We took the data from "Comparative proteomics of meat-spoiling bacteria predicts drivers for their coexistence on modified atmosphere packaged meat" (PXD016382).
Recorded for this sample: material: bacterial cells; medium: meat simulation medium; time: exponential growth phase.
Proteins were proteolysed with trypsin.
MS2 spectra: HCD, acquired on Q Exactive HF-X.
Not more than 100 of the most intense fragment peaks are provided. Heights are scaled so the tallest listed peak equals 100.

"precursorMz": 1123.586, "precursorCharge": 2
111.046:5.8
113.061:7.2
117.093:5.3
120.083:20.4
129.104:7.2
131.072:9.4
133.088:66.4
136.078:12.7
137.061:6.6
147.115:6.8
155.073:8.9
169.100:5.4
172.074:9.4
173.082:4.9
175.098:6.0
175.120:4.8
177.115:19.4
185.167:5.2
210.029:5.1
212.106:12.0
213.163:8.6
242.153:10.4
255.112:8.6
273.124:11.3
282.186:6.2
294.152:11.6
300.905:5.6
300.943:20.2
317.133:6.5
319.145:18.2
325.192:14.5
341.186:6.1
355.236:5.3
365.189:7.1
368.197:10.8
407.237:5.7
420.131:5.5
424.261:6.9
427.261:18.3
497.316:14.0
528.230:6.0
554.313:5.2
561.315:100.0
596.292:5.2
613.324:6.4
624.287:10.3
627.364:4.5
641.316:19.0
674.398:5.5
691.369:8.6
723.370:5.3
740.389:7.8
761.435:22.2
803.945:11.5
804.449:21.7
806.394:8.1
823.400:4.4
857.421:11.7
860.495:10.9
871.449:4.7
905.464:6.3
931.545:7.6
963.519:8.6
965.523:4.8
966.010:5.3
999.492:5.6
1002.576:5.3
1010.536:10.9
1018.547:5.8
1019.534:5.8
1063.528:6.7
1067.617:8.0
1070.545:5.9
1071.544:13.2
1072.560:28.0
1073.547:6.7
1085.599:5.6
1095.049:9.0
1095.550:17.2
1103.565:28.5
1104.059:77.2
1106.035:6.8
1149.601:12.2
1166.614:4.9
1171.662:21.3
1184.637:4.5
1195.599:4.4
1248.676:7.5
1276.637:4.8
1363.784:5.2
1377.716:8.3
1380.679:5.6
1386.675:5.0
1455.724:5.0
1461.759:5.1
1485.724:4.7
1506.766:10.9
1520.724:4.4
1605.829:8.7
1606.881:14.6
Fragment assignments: 147.115: y1, 365.189: y3, 561.315: y5, 674.398: y6, 761.435: y7, 860.495: y8, 931.545: y9, 1002.576: y10, 1149.601: y11, 1248.676: y12, 1377.716: y13, 1506.766: y14, 1605.829: y15, 965.523: y18²⁺, 317.133: b3, 528.230: b5, 641.316: b6, 740.389: b7, 1386.675: b13, 1485.724: b14, 129.104: y1-H2O, 497.316: y5-CH4SO, 624.287: b6-NH3, 723.370: b7-NH3, 613.324: a6, 242.153: int(AAV), 325.192: int(PNI), 424.261: int(PNIV)
Leading candidate: MANPNIVEEVM(ox)AAVSIPVM(ox)AK
Assignment confidence: high, 99%
Other contenders: none close
Modified residues: oxidation on M11 and oxidation on M19; Elemental formula: C96H164N24O31S3; Calculated mass: 2245.1156 Da; Intensity explained: 30%; Bond coverage: 15 of 20; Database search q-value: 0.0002; From protein: Pyridoxal 5'-phosphate synthase subunit PdxS (pdxS, A0A1D2KR74); Protein positions: 62-82; Organism: Brochothrix thermosphacta; Measured neutral mass: 2245.157 Da; Order not fixed by the main ion series: M1-N3, P4-N5, P17-V18, M19-A20